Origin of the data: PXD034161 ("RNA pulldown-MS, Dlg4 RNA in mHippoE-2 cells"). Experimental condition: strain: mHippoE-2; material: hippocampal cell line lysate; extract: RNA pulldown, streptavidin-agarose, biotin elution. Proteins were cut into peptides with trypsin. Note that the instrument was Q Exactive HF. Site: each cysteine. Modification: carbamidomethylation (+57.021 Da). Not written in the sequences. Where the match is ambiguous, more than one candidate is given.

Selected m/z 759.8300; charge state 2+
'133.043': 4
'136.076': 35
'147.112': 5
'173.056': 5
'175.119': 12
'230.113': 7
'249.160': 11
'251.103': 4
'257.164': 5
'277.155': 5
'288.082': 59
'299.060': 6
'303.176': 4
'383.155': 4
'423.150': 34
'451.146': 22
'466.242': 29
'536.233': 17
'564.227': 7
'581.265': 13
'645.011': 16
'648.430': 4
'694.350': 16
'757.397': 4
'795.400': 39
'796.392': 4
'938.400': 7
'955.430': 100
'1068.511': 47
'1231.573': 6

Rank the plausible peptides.
N[Deamidated]GDYLCTLDYQR (very strong, 98%)

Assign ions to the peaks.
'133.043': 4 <imm. C(cam)>
'136.076': 35 <imm. Y>
'147.112': 5 <?>
'173.056': 5 <b2>
'175.119': 12 <y1>
'230.113': 7 <?>
'249.160': 11 <int YL-CO>
'251.103': 4 <?>
'257.164': 5 <?>
'277.155': 5 <int YL>
'288.082': 59 <b3>
'299.060': 6 <?>
'303.176': 4 <y2>
'383.155': 4 <?>
'423.150': 34 <a4>
'451.146': 22 <b4>
'466.242': 29 <y3>
'536.233': 17 <a5>
'564.227': 7 <b5>
'581.265': 13 <y4>
'645.011': 16 <?>
'648.430': 4 <?>
'694.350': 16 <y5>
'757.397': 4 <?>
'795.400': 39 <y6>
'796.392': 4 <?>
'938.400': 7 <b8>
'955.430': 100 <y7>
'1068.511': 47 <y8>
'1231.573': 6 <y9>

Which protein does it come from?
Actin-binding LIM protein 1 (Ablim1, Q8K4G5), residues 141 to 152; number of other genes with the same peptide: 1.

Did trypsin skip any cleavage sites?
Count: 0.

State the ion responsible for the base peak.
For m/z 955.430, the assignment is y7: the last 7 residues (CTLDYQR), charge 1+.